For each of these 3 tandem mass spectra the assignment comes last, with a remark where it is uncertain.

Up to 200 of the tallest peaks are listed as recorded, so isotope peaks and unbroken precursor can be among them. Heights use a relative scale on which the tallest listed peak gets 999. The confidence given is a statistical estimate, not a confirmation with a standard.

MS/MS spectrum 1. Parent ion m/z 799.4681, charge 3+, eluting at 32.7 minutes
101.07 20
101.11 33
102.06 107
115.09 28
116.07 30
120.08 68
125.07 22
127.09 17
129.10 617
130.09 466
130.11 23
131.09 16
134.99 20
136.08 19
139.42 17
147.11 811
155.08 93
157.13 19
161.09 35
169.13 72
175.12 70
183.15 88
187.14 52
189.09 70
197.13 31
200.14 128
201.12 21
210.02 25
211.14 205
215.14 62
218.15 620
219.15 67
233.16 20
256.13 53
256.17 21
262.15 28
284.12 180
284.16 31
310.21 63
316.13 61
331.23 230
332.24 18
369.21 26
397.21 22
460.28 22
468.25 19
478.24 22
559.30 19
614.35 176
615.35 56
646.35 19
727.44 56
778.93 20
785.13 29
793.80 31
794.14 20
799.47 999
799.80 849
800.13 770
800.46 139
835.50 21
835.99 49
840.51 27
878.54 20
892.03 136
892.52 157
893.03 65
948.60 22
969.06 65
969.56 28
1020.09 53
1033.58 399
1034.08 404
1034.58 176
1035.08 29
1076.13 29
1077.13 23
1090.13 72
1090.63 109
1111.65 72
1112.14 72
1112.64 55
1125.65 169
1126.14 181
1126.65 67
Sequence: STITSREIQTAVRLLLPGELAK
Probability: 85%
Runners-up: other, probability 15%
Theoretical neutral mass: 2395.3799 Da; Explained intensity: 88%; Cleavages seen: 10 of 21
Marked peaks: {"799.47": "prec+++", "799.80": "prec+++ M+1", "147.11": "y1", "800.13": "prec+++ M+2", "218.15": "y2", "129.10": "y1-H2O", "130.09": "y1-NH3", "1034.08": "b19++ M+1", "1033.58": "b19++", "331.23": "y3", "211.14": "internal LP", "1126.14": "b21++ M+1", "284.12": "internal PGE", "614.35": "y6", "1034.58": "b19++ M+2", "1125.65": "b21++", "892.52": "b16++ M+1", "892.03": "b16++", "200.14": "y2-H2O", "1090.63": "b20++ M+1", "102.06": "imm E", "155.08": "internal PG", "183.15": "internal LP-CO", "1090.13": "b20++", "189.09": "b2", "219.15": "y2 M+1", "1126.65": "b21++ M+2", "893.03": "b16++ M+2", "969.06": "b18++", "215.14": "internal TI", "727.44": "y7", "615.35": "y6 M+1", "187.14": "internal TI-CO", "161.09": "a2", "101.11": "imm K", "197.13": "internal TI-H2O", "793.80": "prec-NH3+++", "284.16": "b3-H2O", "1035.08": "b19++ M+3", "969.56": "b18++ M+1", "840.51": "y8", "130.11": "y1-H2O M+1", "460.28": "y4", "397.21": "internal LPGE", "835.50": "b15++", "201.12": "y2-NH3", "794.14": "prec-NH3+++ M+1", "778.93": "b14++", "101.07": "imm Q", "646.35": "b6", "559.30": "b10++", "332.24": "y3 M+1", "127.09": "internal PG-CO", "131.09": "y1-NH3 M+1"}

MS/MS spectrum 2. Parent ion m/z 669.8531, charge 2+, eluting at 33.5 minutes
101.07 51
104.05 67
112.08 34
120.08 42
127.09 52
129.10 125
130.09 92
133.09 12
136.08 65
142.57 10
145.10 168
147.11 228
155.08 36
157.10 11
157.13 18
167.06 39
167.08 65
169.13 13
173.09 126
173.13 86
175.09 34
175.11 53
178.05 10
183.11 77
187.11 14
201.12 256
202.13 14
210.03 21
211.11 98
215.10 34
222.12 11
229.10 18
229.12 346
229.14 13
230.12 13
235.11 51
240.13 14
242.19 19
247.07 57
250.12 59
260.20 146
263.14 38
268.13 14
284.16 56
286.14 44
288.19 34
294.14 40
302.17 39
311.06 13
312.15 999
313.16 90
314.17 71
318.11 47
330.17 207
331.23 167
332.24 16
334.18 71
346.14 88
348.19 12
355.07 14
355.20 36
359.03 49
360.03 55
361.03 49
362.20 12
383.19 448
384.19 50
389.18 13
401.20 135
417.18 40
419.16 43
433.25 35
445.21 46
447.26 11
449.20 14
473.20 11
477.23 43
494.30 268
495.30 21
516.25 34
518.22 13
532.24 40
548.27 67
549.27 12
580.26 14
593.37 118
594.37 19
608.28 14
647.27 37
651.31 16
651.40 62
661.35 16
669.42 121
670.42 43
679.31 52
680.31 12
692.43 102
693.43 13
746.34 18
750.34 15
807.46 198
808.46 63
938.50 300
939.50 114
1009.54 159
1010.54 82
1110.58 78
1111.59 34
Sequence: (fo)-TVTAMDVVYALK
Probability: 90%
Theoretical neutral mass: 1337.6901 Da; Explained intensity: 79%; Cleavages seen: 10 of 11; Protein: Histone H4 (H4C1, P62805); Protein positions: 81-92
Marked peaks: {"312.15": "b3-H2O", "383.19": "b4-H2O", "229.12": "b2", "938.50": "y8", "494.30": "y4", "201.12": "a2", "147.11": "y1", "330.17": "b3", "807.46": "y7", "145.10": "internal TA-CO", "331.23": "y3", "1009.54": "y9", "260.20": "y2", "401.20": "b4", "173.09": "internal TA", "129.10": "y1-H2O", "593.37": "y5", "939.50": "y8 M+1", "692.43": "y6", "211.11": "b2-H2O", "130.09": "y1-NH3", "313.16": "b3-H2O M+1", "346.14": "internal MDV", "1010.54": "y9 M+1", "1110.58": "y10", "334.18": "internal VYA", "314.17": "internal DVV", "104.05": "imm M", "136.08": "imm Y", "808.46": "y7 M+1", "247.07": "internal MD", "235.11": "internal YA", "384.19": "b4-H2O M+1", "318.11": "internal AMD", "445.21": "internal MDVV", "419.16": "internal TAMD", "477.23": "internal DVVY", "532.24": "b5", "417.18": "internal AMDV", "302.17": "a3", "263.14": "internal VY", "647.27": "b6", "155.08": "internal TA-H2O", "433.25": "internal VVYA", "215.10": "internal DV", "1111.59": "y10 M+1", "495.30": "y4 M+1", "242.19": "y2-H2O", "594.37": "y5 M+1", "746.34": "b7", "332.24": "y3 M+1", "187.11": "internal DV-CO", "202.13": "a2 M+1", "230.12": "b2 M+1", "693.43": "y6 M+1", "348.19": "internal YAL", "362.20": "internal VVY"}

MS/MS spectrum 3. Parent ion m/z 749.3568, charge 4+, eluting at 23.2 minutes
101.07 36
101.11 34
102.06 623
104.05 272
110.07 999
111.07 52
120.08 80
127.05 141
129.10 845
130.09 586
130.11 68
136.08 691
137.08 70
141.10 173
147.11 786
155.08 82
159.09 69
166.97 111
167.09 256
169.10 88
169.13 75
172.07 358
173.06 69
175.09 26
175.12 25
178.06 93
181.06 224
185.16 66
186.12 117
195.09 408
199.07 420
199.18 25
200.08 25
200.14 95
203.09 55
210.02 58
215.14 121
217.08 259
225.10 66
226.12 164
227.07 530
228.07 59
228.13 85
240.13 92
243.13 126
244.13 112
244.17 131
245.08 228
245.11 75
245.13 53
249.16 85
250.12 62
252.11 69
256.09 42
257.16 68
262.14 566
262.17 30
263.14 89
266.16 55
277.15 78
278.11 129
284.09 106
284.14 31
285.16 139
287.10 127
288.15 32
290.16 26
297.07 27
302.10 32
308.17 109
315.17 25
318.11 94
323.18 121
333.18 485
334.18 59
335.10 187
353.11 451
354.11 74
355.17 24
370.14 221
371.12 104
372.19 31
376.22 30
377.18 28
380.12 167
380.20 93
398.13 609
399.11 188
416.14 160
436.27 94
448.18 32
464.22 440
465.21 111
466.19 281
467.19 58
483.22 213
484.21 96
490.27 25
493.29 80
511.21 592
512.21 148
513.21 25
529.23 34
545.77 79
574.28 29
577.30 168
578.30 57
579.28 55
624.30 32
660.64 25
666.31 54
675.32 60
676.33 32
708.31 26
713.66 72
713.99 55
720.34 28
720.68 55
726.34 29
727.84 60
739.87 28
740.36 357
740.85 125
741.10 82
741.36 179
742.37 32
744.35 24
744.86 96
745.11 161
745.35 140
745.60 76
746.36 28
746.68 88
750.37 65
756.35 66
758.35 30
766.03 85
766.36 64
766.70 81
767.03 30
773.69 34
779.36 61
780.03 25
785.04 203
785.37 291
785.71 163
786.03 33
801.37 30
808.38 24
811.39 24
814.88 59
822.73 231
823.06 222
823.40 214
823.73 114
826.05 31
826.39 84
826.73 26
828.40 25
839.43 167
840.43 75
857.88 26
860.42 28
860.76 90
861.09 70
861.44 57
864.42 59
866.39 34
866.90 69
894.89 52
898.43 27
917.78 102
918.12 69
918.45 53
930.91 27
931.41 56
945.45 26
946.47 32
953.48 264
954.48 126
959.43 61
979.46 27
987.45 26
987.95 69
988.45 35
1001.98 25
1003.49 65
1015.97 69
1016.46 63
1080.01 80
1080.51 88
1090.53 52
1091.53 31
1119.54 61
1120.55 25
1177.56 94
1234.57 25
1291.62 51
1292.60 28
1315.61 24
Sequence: EDGNILGHK(cam)LEYNYNSHNVYIMADK
Probability: 30%
Runners-up: EDGNILGHKLE(cam)YNYNSHNVYIMADK, probability 20%; EDGNILGHKLEYNYNSH(cam)NVYIMADK, probability 15%; EDGNILGH(cam)KLEYNYNSHNVYIMADK, probability 10%; other, probability 25%
Marked peaks, taking the likeliest candidate: {"110.07": "imm H", "129.10": "y1-H2O", "147.11": "y1", "136.08": "imm Y", "102.06": "a1", "398.13": "b4-H2O", "511.21": "b5-H2O", "130.09": "y1-NH3", "262.14": "y2", "227.07": "b2-H2O", "333.18": "y3", "464.22": "y4", "195.09": "internal GH", "172.07": "internal GN", "740.36": "y6", "785.37": "y19+++ M+1", "104.05": "imm M", "953.48": "y8", "217.08": "a2", "167.09": "y3++", "822.73": "y20+++", "245.08": "b2", "823.06": "y20+++ M+1", "823.40": "y20+++ M+2", "785.04": "y19+++", "399.11": "b4-NH3", "741.36": "y6 M+1", "577.30": "y5", "839.43": "y7", "785.71": "y19+++ M+2", "745.11": "prec-NH3++++", "416.14": "b4", "745.35": "prec-NH3++++ M+1", "285.16": "internal GNI", "278.11": "internal YN", "287.10": "internal DGN", "954.48": "y8 M+1", "243.13": "internal LE", "323.18": "internal HK(cam)", "215.14": "internal LE-CO", "823.73": "y20+++ M+3", "244.13": "y2-H2O", "308.17": "internal LGH", "284.09": "b3-H2O", "744.86": "prec-H2O++++", "200.14": "internal NI-CO", "318.11": "internal MAD", "436.27": "internal HK(cam)L", "1177.56": "y10", "380.20": "internal GHK(cam)", "263.14": "y2 M+1", "1080.51": "y17++ M+1", "249.16": "internal YI-CO", "228.13": "internal NI", "766.03": "y18+++", "766.70": "y18+++ M+2", "1080.01": "y17++", "493.29": "internal LGHK(cam)", "545.77": "y9++", "277.15": "internal YI", "745.60": "prec-NH3++++ M+2", "245.11": "y2-NH3", "840.43": "y7 M+1", "137.08": "imm Y M+1", "252.11": "internal HN", "866.90": "y14++ M+1", "173.06": "internal DG", "130.11": "y1-H2O M+1", "225.10": "internal SH", "1003.49": "b9-H2O", "766.36": "y18+++ M+1", "250.12": "internal YN-CO", "727.84": "y12++", "228.07": "b2-H2O M+1", "334.18": "y3 M+1", "578.30": "y5 M+1", "931.41": "y15++ M+1", "203.09": "internal MA", "245.13": "internal IM", "1090.53": "y9", "111.07": "imm H M+1", "529.23": "b5", "866.39": "y14++", "101.11": "imm K", "302.10": "b3", "624.30": "b6-H2O", "742.37": "y6 M+2", "1091.53": "y9 M+1", "767.03": "y18+++ M+3", "376.22": "internal VYI", "720.34": "y17+++", "377.18": "internal NVY", "930.91": "y15++", "175.09": "internal MA-CO", "987.45": "y16++", "857.88": "y14-NH3++", "315.17": "y3-H2O", "490.27": "internal NVYI"}

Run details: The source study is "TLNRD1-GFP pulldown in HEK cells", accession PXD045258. Sample: Homo sapiens. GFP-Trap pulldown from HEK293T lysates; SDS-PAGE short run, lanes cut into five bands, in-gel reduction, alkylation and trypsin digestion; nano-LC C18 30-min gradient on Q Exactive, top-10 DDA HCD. Recorded for this sample: strain: HEK293T; material: cell lysate; genotype: transient expression of GFP; treatment: GFP bait (control); medium: DMEM with 10% fetal bovine serum; extract: GFP-Trap pulldown. Peptides were generated by digestion with trypsin. Which instrument and fragmentation? Orbitrap Fusion Lumos and HCD.